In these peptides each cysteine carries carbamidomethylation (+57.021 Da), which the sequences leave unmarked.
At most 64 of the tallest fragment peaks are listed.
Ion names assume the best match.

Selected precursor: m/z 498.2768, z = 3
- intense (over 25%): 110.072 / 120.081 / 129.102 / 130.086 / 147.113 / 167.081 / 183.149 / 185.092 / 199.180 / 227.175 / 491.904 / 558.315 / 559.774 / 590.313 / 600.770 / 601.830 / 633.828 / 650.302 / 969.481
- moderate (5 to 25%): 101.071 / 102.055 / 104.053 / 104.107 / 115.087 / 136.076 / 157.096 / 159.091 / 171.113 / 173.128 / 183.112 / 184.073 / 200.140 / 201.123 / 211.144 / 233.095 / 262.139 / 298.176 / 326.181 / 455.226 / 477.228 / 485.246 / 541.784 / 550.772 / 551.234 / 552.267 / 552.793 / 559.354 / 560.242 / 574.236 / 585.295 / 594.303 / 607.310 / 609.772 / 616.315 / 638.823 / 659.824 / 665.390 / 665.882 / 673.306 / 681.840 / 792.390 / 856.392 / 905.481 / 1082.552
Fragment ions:
147.113 y(1) +K
262.139 y(2) +D
856.392 y(7)
969.481 y(8) +L
485.246 y(8)++
541.784 y(9)++ +I
590.313 y(10)++ +P
633.828 y(11)++ +S
227.175 b(2) +LL
129.102 y(1)-H2O
130.086 y(1)-NH3
905.481 y(8)-CH4SO
558.315 y(10)-CH4SO++
601.830 y(11)-CH4SO++
199.180 a(2)
298.176 LSP internal
104.053 immonium M
136.076 immonium Y
Call: LLSPILARYGM(+15.99)DK, high
Modified residues: oxidation on M11
Elemental formula: C67H113N17O19S
Theoretical neutral mass: 1491.8119 Da
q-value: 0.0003
Protein's organism: Homo sapiens
Measured neutral mass: 1491.809 Da
Order not fixed by the main ion series: A7-M11

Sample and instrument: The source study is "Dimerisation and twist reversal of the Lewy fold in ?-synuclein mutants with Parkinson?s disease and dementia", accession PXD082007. Sampled organism(s): Homo sapiens. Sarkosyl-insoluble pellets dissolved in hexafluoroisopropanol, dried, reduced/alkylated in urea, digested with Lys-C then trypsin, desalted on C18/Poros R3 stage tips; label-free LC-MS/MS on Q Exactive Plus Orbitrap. Sample conditions: material: brain; extract: sarkosyl-insoluble fraction; clinical group: Parkinson's disease; method: label-free LC-MS/MS, Q Exactive Plus. The peptides come from proteins digested with trypsin. Fragmentation by HCD.